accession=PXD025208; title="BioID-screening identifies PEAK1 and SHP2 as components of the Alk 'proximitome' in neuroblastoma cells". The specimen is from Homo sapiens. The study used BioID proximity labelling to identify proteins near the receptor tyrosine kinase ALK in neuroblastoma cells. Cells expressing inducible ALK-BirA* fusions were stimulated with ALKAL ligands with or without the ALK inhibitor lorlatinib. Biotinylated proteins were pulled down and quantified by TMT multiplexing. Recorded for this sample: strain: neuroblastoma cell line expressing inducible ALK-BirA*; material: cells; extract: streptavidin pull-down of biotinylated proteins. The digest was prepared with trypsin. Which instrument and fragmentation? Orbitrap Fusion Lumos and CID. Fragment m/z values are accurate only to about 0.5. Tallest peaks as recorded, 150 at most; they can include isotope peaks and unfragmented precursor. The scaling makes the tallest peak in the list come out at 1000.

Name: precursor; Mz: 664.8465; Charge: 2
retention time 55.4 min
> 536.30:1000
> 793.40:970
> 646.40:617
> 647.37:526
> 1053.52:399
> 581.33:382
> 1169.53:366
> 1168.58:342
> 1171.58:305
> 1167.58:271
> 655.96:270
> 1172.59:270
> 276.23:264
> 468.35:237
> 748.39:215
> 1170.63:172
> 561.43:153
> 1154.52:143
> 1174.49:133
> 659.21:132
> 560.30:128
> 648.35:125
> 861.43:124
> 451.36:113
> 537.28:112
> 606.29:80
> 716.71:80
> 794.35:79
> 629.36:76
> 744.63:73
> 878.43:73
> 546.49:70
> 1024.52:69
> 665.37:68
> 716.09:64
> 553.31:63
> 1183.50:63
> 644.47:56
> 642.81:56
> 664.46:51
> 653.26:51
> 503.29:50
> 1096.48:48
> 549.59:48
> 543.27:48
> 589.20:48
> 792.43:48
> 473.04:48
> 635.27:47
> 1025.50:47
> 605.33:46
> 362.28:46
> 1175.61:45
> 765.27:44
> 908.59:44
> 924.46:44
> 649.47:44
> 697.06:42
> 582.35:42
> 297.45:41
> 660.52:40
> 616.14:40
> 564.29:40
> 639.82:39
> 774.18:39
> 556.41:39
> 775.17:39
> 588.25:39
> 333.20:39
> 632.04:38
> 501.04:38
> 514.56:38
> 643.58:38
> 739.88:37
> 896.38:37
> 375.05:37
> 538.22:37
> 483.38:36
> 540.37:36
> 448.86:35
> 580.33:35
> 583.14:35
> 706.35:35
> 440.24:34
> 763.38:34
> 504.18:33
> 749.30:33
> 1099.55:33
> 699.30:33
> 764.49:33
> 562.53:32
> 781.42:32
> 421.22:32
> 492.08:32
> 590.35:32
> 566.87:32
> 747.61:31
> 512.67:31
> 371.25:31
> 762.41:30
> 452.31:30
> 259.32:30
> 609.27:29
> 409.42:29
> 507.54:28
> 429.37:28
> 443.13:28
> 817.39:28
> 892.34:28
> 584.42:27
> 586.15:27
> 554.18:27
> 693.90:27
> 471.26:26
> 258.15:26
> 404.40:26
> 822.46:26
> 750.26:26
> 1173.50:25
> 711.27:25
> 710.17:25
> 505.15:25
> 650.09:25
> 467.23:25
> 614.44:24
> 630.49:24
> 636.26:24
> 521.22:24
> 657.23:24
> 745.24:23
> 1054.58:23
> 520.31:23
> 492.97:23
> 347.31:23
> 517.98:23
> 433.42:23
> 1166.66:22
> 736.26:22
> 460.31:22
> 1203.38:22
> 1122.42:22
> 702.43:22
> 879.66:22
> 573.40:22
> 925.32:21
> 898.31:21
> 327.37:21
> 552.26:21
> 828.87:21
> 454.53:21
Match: (+304.21)-YIPDMETR - 0.95
Modifications: a TMTpro tag on the N-terminus; Molecular formula: C52[13C]7H94N12[15N]2O18S; Precursor mass error: +1.3 ppm; Explained intensity: 36%; Cleavages seen: 6 of 7; Organism: Homo sapiens; Observed mass: 1327.678 Da; Order taken from the database: P3-D4
Marked peaks: y2 at 276.23, y4 at 536.30, y6 at 748.39, y7 at 861.43, b1 at 468.35, b2 at 581.33, b4 at 793.40, b5 at 924.46, b6 at 1053.52, b7 at 1154.52, y2-18 at 258.15, b3-18 at 660.52, precursor-18^2+ at 655.96, y4 isotope at 537.28, b2 isotope at 582.35, y6 isotope at 749.30, b4 isotope at 794.35, b5 isotope at 925.32, b6 isotope at 1054.58